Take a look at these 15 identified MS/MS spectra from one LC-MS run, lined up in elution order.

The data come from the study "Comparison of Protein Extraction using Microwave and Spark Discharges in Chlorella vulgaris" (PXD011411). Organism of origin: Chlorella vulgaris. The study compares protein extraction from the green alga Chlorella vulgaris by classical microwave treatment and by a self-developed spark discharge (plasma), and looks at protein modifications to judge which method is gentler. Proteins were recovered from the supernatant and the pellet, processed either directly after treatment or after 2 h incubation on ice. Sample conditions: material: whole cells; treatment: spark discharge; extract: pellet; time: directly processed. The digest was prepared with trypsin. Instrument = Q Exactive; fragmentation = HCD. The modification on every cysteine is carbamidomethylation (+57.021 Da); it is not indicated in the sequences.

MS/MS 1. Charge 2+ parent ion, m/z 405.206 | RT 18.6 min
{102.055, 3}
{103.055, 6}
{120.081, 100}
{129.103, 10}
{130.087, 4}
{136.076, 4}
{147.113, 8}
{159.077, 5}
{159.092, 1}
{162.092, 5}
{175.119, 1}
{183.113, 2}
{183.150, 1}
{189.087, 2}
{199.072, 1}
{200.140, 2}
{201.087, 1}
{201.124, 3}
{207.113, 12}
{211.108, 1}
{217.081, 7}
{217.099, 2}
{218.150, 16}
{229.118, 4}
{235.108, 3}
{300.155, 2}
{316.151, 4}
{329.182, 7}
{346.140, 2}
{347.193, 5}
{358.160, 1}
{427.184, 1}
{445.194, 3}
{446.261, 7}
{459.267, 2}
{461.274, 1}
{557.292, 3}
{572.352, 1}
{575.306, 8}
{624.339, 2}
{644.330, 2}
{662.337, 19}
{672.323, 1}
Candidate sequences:
- FSEVEAK (confident)
Assigned peaks: {"E immonium": 102.055, "F immonium": 120.081, "y1-H2O+": 129.103, "y1-NH3+": 130.087, "y1+": 147.113, "internal-SE-CO": 189.087, "internal-SE-H2O": 199.072, "y2-H2O+": 200.140, "internal-EA": 201.087, "y2-NH3+": 201.124, "a2+": 207.113, "internal-EV-H2O": 211.108, "internal-SE": 217.081, "b2-H2O+": 217.099, "y2+": 218.150, "internal-EV": 229.118, "b2+": 235.108, "internal-VEA": 300.155, "internal-SEV": 316.151, "y3-H2O+": 329.182, "b3-H2O+": 346.140, "y3+": 347.193, "internal-EVE": 358.160, "internal-SEVE": 445.194, "y4+": 446.261, "y5-H2O+": 557.292, "y5+": 575.306, "y6-H2O+": 644.330, "y6+": 662.337}

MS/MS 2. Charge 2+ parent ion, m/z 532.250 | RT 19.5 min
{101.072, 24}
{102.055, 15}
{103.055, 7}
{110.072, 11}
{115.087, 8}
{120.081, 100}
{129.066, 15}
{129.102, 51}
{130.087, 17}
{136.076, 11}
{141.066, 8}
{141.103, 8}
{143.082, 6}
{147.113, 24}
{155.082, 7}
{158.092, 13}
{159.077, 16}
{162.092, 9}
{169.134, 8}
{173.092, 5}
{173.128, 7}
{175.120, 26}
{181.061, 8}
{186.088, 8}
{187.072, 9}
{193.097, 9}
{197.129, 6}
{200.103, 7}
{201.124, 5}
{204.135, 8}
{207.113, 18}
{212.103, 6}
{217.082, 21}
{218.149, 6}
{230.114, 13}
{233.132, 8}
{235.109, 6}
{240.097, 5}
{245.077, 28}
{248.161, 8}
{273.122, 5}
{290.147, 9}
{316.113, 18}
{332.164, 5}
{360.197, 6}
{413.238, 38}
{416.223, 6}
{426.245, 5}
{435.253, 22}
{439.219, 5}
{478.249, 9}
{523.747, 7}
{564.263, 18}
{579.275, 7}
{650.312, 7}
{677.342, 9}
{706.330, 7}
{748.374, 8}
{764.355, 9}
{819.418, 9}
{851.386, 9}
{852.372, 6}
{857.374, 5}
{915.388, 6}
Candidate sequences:
- DEAAISGSEGK (confident)
Assigned peaks: {"E immonium": 102.055, "y1-H2O+": 129.102, "y1-NH3+": 130.087, "y1+": 147.113, "y2+": 204.135, "a2+": 217.082, "y5-H2O++": 230.114, "b2+": 245.077, "b3+": 316.113, "y6+": 564.263, "y7+": 677.342, "y8+": 748.374, "y9+": 819.418}

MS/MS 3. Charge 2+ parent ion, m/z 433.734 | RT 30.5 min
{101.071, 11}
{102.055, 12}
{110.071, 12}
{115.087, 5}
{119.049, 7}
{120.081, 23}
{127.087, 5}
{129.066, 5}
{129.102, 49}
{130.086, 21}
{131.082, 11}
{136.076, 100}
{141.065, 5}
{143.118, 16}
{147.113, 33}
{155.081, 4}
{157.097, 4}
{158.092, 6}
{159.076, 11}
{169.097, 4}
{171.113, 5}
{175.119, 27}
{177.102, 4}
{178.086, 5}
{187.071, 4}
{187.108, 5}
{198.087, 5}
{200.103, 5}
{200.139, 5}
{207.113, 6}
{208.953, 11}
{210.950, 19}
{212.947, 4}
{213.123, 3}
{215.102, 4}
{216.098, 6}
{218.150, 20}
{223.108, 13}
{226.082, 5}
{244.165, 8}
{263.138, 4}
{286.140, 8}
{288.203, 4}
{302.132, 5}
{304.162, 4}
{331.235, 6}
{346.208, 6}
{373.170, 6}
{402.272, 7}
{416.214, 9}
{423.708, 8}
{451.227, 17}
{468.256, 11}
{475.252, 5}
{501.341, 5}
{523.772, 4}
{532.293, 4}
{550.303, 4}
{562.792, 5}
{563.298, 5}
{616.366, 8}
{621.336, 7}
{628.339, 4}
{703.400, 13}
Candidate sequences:
- YSDVALAK (confident)
Assigned peaks: {"y1-H2O+": 129.102, "y1-NH3+": 130.086, "Y immonium": 136.076, "y1+": 147.113, "y2-H2O+": 200.139, "y2+": 218.150, "a2+": 223.108, "internal-DVA": 286.140, "y3+": 331.235, "internal-SDVA": 373.170, "y4+": 402.272, "y5+": 501.341, "y6+": 616.366, "y7+": 703.400}

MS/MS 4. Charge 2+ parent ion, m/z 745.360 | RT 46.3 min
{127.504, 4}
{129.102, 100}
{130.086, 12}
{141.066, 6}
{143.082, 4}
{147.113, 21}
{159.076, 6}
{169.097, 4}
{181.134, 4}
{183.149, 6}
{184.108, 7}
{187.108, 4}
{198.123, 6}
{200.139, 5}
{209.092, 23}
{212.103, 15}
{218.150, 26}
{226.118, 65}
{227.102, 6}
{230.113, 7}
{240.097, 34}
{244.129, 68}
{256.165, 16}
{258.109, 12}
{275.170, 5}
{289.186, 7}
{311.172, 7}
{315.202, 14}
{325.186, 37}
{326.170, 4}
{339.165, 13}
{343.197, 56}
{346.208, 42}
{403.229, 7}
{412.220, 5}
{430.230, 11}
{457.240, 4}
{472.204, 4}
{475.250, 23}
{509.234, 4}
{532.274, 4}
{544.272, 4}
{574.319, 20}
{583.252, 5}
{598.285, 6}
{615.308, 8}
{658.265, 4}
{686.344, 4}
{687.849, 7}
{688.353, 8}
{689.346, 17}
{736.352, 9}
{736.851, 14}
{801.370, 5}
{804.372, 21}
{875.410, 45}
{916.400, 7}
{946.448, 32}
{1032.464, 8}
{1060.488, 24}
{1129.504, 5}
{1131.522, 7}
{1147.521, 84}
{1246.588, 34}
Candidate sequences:
- DKVSNAADDVEGAAK (confident)
Assigned peaks: {"y1-H2O+": 129.102, "y1-NH3+": 130.086, "internal-AA": 143.082, "y1+": 147.113, "internal-VS-H2O": 169.097, "internal-VS": 187.108, "y2-H2O+": 200.139, "y2+": 218.150, "b2-H2O+": 226.118, "b2-NH3+": 227.102, "b2+": 244.129, "internal-AAD": 258.109, "y3+": 289.186, "a3+": 315.202, "b3-H2O+": 325.186, "b3-NH3+": 326.170, "b3+": 343.197, "y4+": 346.208, "b4-H2O+": 412.220, "b4+": 430.230, "y5-H2O+": 457.240, "y5+": 475.250, "b5+": 544.272, "y6+": 574.319, "b6-NH3+": 598.285, "b6+": 615.308, "b7+": 686.344, "y14++": 687.849, "y14++ M+1": 688.353, "y7+": 689.346, "p-H2O++": 736.352, "p-NH3++": 736.851, "b8+": 801.370, "y8+": 804.372, "y9+": 875.410, "b9+": 916.400, "y10+": 946.448, "y11+": 1060.488, "y12-H2O+": 1129.504, "y12+": 1147.521, "y13+": 1246.588}

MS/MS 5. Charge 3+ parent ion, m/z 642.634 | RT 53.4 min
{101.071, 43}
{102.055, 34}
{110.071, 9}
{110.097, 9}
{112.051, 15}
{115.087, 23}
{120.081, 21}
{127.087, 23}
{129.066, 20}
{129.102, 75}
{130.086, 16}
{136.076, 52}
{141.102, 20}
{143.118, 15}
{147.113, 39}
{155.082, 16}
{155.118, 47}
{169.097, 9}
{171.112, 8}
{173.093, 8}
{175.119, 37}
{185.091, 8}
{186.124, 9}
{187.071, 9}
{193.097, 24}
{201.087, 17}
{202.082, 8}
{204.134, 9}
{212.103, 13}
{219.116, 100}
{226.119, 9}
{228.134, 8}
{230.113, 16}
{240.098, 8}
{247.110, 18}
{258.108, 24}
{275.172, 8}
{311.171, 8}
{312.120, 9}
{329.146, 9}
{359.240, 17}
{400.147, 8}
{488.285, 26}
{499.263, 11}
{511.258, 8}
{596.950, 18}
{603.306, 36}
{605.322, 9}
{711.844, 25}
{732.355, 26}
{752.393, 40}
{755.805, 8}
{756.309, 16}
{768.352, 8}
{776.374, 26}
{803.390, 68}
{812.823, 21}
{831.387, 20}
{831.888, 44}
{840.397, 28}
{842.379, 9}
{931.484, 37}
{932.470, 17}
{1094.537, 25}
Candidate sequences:
- M[Oxidation]VQEAEQYKAEDEIAR (confident)
Assigned peaks: {"Q immonium": 101.071, "E immonium": 102.055, "Y immonium": 136.076, "internal-EA-CO": 173.093, "y1+": 175.119, "internal-EA": 201.087, "a2+": 219.116, "internal-VQ": 228.134, "internal-QE-CO": 230.113, "internal-QE-H2O": 240.098, "b2+": 247.110, "internal-QE": 258.108, "b3-CH4SO+": 311.171, "internal-QEA": 329.146, "y3+": 359.240, "y4+": 488.285, "y5+": 603.306, "y12++": 711.844, "y6+": 732.355, "b7-CH4SO+": 768.352, "y13++": 776.374, "y7+": 803.390, "y14-H2O++": 831.387, "y14-NH3++": 831.888, "y14++": 840.397, "y8+": 931.484, "y9+": 1094.537}

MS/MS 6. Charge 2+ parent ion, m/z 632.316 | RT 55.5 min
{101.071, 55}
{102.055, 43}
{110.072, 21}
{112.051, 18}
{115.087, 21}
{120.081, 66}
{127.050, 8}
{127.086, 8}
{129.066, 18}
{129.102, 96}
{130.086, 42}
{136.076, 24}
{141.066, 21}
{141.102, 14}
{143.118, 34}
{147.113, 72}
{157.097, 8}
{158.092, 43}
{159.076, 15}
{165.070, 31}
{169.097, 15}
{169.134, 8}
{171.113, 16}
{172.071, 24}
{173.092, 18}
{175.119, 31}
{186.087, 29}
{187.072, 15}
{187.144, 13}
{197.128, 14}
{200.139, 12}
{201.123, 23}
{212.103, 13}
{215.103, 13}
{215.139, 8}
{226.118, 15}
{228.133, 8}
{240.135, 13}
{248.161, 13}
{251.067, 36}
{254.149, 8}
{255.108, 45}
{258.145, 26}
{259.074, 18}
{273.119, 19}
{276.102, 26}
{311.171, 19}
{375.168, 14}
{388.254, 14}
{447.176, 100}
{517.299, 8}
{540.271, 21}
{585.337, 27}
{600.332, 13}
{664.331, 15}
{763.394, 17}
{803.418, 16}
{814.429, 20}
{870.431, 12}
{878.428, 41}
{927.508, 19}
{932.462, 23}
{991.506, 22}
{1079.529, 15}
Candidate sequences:
- NGTLDVM[Oxidation]ELQK (confident)
Assigned peaks: {"Q immonium": 101.071, "E immonium": 102.055, "y1-H2O+": 129.102, "y1-NH3+": 130.086, "y1+": 147.113, "b2+": 172.071, "b3-H2O+": 255.108, "y2-NH3+": 258.145, "b3+": 273.119, "y3+": 388.254, "y4+": 517.299, "y5-CH4SO+": 600.332, "y5+": 664.331, "y6+": 763.394, "y7-CH4SO+": 814.429, "y7+": 878.428, "y8-CH4SO+": 927.508, "y8+": 991.506}

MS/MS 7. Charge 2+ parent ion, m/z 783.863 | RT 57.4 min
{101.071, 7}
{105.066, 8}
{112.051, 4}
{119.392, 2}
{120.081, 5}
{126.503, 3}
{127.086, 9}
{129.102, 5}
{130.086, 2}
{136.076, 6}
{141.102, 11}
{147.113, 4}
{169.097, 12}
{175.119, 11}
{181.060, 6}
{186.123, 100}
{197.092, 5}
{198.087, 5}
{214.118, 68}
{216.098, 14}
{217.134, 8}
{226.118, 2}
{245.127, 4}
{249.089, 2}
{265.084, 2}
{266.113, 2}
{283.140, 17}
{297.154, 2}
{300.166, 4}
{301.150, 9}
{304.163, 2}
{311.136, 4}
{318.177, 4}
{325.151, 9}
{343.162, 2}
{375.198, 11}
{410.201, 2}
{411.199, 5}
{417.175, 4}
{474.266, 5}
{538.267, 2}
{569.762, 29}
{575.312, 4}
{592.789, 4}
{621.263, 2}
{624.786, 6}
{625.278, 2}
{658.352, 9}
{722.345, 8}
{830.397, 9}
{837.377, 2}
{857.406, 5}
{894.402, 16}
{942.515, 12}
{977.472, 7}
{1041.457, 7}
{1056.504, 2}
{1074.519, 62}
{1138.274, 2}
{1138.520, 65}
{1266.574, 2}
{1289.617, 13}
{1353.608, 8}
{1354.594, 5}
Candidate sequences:
- NVSQPFGDM[Oxidation]TVAER (confident)
Assigned peaks: {"Q immonium": 101.071, "F immonium": 120.081, "y1+": 175.119, "a2+": 186.123, "b2-NH3+": 197.092, "internal-SQ-H2O": 198.087, "b2+": 214.118, "internal-SQ": 216.098, "internal-PF-CO": 217.134, "internal-QP": 226.118, "internal-PF": 245.127, "internal-M[Oxidation]T": 249.089, "b3-H2O+": 283.140, "b3+": 301.150, "y2+": 304.163, "y3+": 375.198, "b4-H2O+": 411.199, "internal-PFGD": 417.175, "y4+": 474.266, "y10++": 569.762, "y5+": 575.312, "y11-H2O++": 624.786, "y11-NH3++": 625.278, "y6-CH4SO+": 658.352, "y6+": 722.345, "y8-CH4SO+": 830.397, "y7+": 837.377, "y8+": 894.402, "y9-CH4SO+": 977.472, "y9+": 1041.457, "y10-CH4SO+": 1074.519, "y10+": 1138.520, "y11+": 1266.574, "y12-CH4SO+": 1289.617, "y12+": 1353.608}

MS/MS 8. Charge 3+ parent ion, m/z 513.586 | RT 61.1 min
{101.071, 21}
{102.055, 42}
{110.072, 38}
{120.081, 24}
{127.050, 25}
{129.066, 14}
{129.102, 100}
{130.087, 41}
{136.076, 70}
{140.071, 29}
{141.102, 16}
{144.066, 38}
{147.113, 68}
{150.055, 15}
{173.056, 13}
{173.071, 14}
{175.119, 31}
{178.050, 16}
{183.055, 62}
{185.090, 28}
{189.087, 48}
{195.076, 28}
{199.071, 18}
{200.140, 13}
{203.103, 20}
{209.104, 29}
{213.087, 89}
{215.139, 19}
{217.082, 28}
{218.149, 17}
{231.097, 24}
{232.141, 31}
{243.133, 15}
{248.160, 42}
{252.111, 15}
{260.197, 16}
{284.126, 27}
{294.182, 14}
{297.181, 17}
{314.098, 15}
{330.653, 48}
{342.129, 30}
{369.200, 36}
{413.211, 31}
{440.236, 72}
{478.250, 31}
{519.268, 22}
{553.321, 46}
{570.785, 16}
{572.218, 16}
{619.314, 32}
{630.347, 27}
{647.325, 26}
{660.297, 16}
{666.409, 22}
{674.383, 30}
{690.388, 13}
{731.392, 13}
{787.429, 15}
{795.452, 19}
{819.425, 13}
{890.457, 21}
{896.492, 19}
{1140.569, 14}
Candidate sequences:
- ETAPDETELLAHGR (confident)
Assigned peaks: {"a1+": 102.055, "H immonium": 110.072, "y1+": 175.119, "a2+": 203.103, "b2-H2O+": 213.087, "b2+": 231.097, "y2+": 232.141, "b3-H2O+": 284.126, "internal-PDE": 342.129, "y3+": 369.200, "y11+++": 413.211, "y4+": 440.236, "y5+": 553.321, "y10++": 570.785, "internal-PDETE": 572.218, "y11++": 619.314, "y6+": 666.409, "y7+": 795.452, "y8+": 896.492, "y10+": 1140.569}

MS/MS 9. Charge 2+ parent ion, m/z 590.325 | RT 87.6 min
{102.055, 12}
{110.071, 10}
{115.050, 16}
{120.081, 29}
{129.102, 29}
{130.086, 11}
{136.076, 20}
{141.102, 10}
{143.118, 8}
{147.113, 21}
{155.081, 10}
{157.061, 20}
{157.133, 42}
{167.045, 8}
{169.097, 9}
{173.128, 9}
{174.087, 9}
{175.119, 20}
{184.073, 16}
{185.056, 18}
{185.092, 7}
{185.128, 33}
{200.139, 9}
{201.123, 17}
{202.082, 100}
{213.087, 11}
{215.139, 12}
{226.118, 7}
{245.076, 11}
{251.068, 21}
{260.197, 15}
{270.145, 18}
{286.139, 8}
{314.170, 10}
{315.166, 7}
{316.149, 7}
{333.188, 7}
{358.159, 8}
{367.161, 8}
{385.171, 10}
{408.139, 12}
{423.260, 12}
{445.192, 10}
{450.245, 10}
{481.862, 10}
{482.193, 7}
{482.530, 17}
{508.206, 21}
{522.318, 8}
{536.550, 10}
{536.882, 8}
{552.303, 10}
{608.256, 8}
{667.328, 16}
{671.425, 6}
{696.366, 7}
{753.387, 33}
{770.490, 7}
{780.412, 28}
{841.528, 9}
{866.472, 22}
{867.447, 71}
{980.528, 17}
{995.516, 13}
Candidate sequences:
- AIELGSYLASR (probable)
Assigned peaks: {"E immonium": 102.055, "Y immonium": 136.076, "a2+": 157.133, "y1+": 175.119, "b2+": 185.128, "b3+": 314.170, "y3+": 333.188, "y6+": 696.366, "y7+": 753.387, "y8+": 866.472, "y9+": 995.516}
Likely interfering peptide: SNISLDEYLK (2+), giving y1+ 147.113, b2+ 202.082, y2+ 260.197, b3+ 315.166, y3+ 423.260, y4+ 552.303, y5+ 667.328, y6+ 780.412, y7+ 867.447, y8+ 980.528

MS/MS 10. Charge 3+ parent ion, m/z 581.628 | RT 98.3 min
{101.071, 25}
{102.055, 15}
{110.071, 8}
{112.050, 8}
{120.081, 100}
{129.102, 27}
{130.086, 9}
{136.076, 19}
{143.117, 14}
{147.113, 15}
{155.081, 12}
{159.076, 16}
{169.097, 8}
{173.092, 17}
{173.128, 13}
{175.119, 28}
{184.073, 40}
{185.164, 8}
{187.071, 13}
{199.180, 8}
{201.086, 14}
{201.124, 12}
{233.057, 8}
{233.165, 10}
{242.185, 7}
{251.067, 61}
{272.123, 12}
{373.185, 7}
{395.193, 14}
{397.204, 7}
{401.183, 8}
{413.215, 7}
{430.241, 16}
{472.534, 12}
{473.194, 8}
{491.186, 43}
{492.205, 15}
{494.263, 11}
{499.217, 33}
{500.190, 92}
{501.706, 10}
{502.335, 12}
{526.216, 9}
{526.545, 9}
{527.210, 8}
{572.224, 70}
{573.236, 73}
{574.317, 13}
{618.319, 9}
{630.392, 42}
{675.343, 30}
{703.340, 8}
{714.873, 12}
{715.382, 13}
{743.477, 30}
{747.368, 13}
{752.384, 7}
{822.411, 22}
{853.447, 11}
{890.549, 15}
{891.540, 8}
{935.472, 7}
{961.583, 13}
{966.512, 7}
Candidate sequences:
- DAQPPAEVLFGTSPGTR (probable)
Assigned peaks: {"Q immonium": 101.071, "E immonium": 102.055, "F immonium": 120.081, "a2+": 159.076, "y1+": 175.119, "b2+": 187.071, "internal-PPAE": 395.193, "y4-NH3+": 413.215, "y4+": 430.241, "b5-NH3+": 492.205, "internal-PPAEV": 494.263, "y6+": 618.319, "y7+": 675.343, "y14++": 714.873, "y8+": 822.411}
Likely interfering peptide: EAAFIQTIIR (2+), giving b2+ 201.086, b3+ 272.123, y4+ 502.335, y5+ 630.392, y6+ 743.477, y7+ 890.549, y8+ 961.583

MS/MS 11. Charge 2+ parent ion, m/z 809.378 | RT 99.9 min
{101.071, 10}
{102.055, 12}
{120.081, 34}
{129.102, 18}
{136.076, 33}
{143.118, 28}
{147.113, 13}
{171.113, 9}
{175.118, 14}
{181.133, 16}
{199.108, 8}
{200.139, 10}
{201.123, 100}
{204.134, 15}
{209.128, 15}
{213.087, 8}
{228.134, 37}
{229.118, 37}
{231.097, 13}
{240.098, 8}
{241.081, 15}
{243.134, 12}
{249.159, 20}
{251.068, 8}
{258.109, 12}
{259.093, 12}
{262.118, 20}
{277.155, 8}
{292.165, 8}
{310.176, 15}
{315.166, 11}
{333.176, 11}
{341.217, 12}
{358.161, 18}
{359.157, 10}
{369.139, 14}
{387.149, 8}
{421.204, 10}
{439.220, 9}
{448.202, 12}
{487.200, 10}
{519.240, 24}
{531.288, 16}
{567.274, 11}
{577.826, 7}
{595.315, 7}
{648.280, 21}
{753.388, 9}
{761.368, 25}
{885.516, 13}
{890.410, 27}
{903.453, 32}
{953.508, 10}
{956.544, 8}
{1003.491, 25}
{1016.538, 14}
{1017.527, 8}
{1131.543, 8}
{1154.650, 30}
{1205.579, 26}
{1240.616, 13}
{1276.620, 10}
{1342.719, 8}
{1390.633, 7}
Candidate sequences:
- DIEEQLELEADEGK (confident)
Assigned peaks: {"Q immonium": 101.071, "E immonium": 102.055, "y1-H2O+": 129.102, "y1+": 147.113, "a2+": 201.123, "y2+": 204.134, "b2+": 229.118, "y3-H2O+": 315.166, "y3+": 333.176, "b3+": 358.161, "internal-EEQ-H2O": 369.139, "internal-EEQ": 387.149, "y4+": 448.202, "b4+": 487.200, "y5+": 519.240, "y6+": 648.280, "y7+": 761.368, "y8+": 890.410, "y9+": 1003.491, "y10+": 1131.543}
Likely interfering peptide: FNLGTESLSAGVTYR (2+), giving y1+ 175.118, b2+ 262.118, y5+ 595.315, y7+ 753.388, y9+ 953.508, y12+ 1240.616

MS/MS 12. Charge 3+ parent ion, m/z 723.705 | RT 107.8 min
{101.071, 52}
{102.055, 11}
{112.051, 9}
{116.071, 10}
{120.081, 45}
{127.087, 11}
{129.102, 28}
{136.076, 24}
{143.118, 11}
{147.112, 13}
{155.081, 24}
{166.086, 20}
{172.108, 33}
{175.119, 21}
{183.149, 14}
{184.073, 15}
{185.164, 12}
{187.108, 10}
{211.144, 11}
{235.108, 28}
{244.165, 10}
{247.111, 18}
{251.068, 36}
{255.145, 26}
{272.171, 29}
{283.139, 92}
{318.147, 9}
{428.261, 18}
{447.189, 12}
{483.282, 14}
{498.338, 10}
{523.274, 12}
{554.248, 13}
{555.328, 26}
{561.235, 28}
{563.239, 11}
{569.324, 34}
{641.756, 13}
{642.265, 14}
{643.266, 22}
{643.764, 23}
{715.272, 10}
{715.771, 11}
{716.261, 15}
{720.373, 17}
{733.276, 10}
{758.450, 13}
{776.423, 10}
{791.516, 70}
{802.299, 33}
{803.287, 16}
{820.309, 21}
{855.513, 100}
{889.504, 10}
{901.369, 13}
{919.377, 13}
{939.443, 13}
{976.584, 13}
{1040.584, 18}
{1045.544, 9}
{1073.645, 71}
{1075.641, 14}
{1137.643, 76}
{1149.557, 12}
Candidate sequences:
- VM[Oxidation]AENGDSVLPGQPLM[Oxidation]IIRP (confident)
Assigned peaks: {"Q immonium": 101.071, "E immonium": 102.055, "y1+": 116.071, "b2+": 247.111, "y2-NH3+": 255.145, "y2+": 272.171, "internal-PGQ": 283.139, "b3+": 318.147, "y7++": 428.261, "b4+": 447.189, "y4+": 498.338, "b5+": 561.235, "y10++": 569.324, "b7-H2O+": 715.272, "b7-NH3+": 716.261, "b7+": 733.276, "y6+": 758.450, "y14++": 776.423, "y7-CH4SO+": 791.516, "b8-H2O+": 802.299, "b8-NH3+": 803.287, "b8+": 820.309, "y7+": 855.513, "b9-H2O+": 901.369, "b9+": 919.377, "y9-CH4SO+": 976.584, "y9+": 1040.584, "y10-CH4SO+": 1073.645, "y10+": 1137.643}

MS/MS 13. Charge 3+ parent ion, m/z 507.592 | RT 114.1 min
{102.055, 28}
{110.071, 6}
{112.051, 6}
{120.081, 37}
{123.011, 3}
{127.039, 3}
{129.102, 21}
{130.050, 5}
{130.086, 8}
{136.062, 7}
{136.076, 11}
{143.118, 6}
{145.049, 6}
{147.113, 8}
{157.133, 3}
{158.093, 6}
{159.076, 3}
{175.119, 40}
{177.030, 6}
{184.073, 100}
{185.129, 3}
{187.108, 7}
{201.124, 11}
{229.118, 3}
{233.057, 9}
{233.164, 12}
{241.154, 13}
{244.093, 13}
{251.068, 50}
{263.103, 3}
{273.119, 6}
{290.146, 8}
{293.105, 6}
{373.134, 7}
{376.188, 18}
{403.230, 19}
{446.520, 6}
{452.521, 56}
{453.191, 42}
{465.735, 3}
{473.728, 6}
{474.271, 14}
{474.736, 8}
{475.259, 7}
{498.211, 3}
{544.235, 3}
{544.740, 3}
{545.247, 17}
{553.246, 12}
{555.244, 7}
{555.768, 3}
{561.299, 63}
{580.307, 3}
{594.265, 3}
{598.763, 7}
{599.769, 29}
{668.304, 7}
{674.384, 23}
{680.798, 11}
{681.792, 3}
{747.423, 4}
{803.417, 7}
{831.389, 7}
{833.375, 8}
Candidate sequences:
- IFDVNEELSAIDR (confident)
Assigned peaks: {"E immonium": 102.055, "F immonium": 120.081, "y1-NH3+": 158.093, "y1+": 175.119, "a2+": 233.164, "y2-NH3+": 273.119, "y2+": 290.146, "internal-NEE": 373.134, "b3+": 376.188, "y3+": 403.230, "y4+": 474.271, "b4+": 475.259, "y5+": 561.299, "y6+": 674.384}

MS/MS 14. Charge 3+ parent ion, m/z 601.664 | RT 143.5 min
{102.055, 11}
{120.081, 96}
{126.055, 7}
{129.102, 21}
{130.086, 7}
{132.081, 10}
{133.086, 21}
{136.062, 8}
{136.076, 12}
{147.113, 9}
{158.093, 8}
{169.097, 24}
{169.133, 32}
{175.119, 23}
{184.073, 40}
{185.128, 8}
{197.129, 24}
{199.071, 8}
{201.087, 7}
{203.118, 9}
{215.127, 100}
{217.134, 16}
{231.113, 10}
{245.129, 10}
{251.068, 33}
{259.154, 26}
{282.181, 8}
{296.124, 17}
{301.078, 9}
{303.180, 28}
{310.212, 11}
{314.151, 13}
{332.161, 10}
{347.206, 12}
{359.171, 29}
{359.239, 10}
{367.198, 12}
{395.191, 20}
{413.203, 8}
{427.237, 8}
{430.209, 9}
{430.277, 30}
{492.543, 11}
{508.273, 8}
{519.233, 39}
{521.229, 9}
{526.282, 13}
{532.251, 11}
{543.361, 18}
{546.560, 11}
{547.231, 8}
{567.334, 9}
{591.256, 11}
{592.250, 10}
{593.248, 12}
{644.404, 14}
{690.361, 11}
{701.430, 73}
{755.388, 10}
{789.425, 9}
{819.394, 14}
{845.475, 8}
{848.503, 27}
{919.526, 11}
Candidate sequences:
- ESPVLPFNAFGTLAIAR (confident)
Assigned peaks: {"a1+": 102.055, "F immonium": 120.081, "y1-NH3+": 158.093, "y1+": 175.119, "b2-H2O+": 199.071, "b3-H2O+": 296.124, "internal-PVL": 310.212, "internal-PFN": 359.171, "y3+": 359.239, "b4-H2O+": 395.191, "b4+": 413.203, "internal-PFNA": 430.209, "y4+": 430.277, "b5-H2O+": 508.273, "b5+": 526.282, "y5+": 543.361, "y6+": 644.404, "y7+": 701.430, "y8+": 848.503, "y9+": 919.526}

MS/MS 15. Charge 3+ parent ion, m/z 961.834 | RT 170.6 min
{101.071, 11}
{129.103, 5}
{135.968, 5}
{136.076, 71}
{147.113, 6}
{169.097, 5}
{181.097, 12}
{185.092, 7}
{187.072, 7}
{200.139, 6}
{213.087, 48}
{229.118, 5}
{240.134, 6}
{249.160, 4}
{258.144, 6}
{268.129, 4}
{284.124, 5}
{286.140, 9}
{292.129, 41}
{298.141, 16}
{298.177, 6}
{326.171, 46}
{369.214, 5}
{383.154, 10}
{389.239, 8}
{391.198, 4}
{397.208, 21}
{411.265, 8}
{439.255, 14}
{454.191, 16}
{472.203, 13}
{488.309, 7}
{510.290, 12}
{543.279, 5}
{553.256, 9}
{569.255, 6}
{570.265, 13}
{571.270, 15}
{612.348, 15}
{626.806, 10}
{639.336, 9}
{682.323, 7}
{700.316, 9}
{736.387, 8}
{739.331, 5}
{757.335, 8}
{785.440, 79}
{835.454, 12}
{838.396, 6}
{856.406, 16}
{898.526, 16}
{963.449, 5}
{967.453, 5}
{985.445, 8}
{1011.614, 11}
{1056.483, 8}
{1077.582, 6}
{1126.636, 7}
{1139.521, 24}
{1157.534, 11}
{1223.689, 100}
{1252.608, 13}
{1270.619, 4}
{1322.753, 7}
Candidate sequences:
- EGVDAVEGVEATIYQVPDILPAEVLEK (confident)
Assigned peaks: {"Q immonium": 101.071, "y1-H2O+": 129.103, "Y immonium": 136.076, "y1+": 147.113, "internal-PA": 169.097, "internal-PD-CO": 185.092, "b2+": 187.072, "internal-PD": 213.087, "internal-VE": 229.118, "a3+": 258.144, "b3-H2O+": 268.129, "b3+": 286.140, "internal-YQ": 292.129, "internal-PAE": 298.141, "internal-PDI": 326.171, "b4-H2O+": 383.154, "y3+": 389.239, "internal-YQV": 391.198, "internal-PAEV": 397.208, "internal-PDIL": 439.255, "b5-H2O+": 454.191, "b5+": 472.203, "y4+": 488.309, "internal-PAEVL": 510.290, "a6+": 543.279, "b6+": 571.270, "y11++": 612.348, "internal-PAEVLE": 639.336, "b7+": 700.316, "b8-H2O+": 739.331, "b8+": 757.335, "y7+": 785.440, "b9-H2O+": 838.396, "b9+": 856.406, "y8+": 898.526, "b10+": 985.445, "y9+": 1011.614, "b11+": 1056.483, "y10+": 1126.636, "b12-H2O+": 1139.521, "b12+": 1157.534, "y11+": 1223.689, "b13-H2O+": 1252.608, "b13+": 1270.619, "y12+": 1322.753}